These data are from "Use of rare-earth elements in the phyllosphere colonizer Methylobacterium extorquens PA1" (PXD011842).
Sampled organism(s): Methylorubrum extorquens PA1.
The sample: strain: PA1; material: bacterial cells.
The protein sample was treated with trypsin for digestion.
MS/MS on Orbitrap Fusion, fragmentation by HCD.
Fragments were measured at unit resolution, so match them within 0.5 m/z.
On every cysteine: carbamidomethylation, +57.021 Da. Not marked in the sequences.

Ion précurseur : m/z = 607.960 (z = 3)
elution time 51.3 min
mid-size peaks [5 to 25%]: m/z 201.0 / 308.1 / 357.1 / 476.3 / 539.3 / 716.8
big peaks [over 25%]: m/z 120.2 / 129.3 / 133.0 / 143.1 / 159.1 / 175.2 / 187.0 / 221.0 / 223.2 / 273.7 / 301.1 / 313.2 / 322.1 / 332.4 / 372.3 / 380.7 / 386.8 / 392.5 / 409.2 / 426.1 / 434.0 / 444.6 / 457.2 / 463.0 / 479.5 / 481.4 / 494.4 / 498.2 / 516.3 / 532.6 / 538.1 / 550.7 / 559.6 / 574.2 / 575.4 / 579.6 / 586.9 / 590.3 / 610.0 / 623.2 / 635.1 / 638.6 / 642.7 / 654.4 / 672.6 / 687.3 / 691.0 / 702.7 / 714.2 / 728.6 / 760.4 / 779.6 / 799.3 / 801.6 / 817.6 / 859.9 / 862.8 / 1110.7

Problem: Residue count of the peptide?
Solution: 16 residues long.

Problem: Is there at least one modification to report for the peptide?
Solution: No modification to report.

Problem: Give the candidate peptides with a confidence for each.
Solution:
1. YHAAMISCADSVEIVR - secure

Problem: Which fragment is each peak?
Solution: 175.2 (y1); 187.0 (b3^2); 301.1 (b2); 308.1 (y5^2); 372.3 (b3); 494.4 (b9-H2O^2); 516.3 (y4); 574.2 (b5); 687.3 (b6); 817.6 (y7)

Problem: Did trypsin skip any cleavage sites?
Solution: Zero missed sites.